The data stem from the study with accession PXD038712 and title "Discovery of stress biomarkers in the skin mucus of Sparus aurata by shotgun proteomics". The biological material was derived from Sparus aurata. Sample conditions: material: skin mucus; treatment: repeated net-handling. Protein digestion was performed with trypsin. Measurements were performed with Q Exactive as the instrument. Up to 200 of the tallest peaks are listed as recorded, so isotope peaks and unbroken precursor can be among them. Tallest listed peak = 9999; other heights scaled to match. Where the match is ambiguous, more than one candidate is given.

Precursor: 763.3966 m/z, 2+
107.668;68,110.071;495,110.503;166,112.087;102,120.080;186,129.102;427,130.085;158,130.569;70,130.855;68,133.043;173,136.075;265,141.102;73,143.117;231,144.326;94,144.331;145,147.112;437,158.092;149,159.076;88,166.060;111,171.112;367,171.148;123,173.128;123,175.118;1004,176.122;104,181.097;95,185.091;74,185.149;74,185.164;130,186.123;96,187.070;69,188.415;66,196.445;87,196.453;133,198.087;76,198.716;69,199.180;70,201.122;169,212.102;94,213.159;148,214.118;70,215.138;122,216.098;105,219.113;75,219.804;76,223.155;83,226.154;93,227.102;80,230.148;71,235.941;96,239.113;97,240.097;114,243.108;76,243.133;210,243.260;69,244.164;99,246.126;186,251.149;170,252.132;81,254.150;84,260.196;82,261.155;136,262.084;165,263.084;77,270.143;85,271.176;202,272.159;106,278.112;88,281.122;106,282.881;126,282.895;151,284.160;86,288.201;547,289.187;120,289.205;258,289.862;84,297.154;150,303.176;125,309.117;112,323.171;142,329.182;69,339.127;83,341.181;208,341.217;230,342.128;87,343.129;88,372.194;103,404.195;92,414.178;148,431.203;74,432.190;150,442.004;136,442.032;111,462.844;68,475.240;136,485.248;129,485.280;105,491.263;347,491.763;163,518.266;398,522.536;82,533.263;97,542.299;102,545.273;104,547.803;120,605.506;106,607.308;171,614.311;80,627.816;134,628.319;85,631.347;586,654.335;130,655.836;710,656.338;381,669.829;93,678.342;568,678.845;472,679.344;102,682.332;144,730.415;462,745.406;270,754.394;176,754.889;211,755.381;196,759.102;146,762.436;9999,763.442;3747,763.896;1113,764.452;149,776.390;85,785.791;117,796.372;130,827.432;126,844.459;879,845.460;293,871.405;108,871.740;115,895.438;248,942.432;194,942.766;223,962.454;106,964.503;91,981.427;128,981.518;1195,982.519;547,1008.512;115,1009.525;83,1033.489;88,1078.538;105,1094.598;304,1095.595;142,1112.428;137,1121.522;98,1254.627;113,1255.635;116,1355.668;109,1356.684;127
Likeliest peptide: AVTC[Carbamidomethyl]IHNVLSQQR [very high]
Modified residues: carbamidomethylation on C4 | Molecular formula: C63H108N22O20S | Theoretical neutral mass: 1524.7831 Da | Precursor error: -2.9 ppm | Intensity explained: 32% | Cleavages seen: 10 of 12 | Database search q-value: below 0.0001 | From protein: Oxysterol-binding protein (LOC115575913, A0A671TXE6) | Residues: 720-732 | Organism: Sparus aurata | Neutral mass: 1524.779 Da | Order not shown by the fragments: A1-V2, S10-Q11
Fragment assignments: 981.518 y8; 175.118 y1; 844.459 y7; 631.347 y5; 678.342 y11 2+; 982.519 y8 iso1; 110.071 imm H; 678.845 y11 2+ iso1; 730.415 y6; 518.266 y4; 171.112 b2; 491.263 y8 2+; 1094.598 y9; 845.460 y7 iso1; 895.438 b8; 143.117 a2; 754.889 precursor-H2O 2+ iso1; 754.394 precursor-H2O 2+; 133.043 imm C(cam); 251.149 int(IH); 201.122 int(VT); 262.084 int(TC[Carbamidomethyl]); 491.763 y8 2+ iso1; 432.190 b4; 158.092 y1-NH3; 213.159 int(VL); 414.178 b4-H2O; 682.332 b6; 1095.595 y9 iso1; 627.816 y10 2+; 796.372 b7; 185.164 int(VL-CO); 654.335 a6; 827.432 y7-NH3; 303.176 y2; 173.128 int(VT-CO); 547.803 y9 2+; 1255.635 y10 iso1; 1254.627 y10; 1355.668 y11; 272.159 b3; 216.098 int(SQ); 1078.538 b10-NH3; 545.273 b5; 176.122 y1 iso1; 679.344 y11 2+ iso2; 112.087 imm R-NH3; 244.164 a3; 186.123 int(NV-CO); 669.829 y11-NH3 2+; 404.195 a4; 628.319 y10 2+ iso1; 254.150 b3-H2O; 223.155 int(IH-CO); 198.087 int(SQ-H2O); 214.118 int(NV); 329.182 int(LSQ)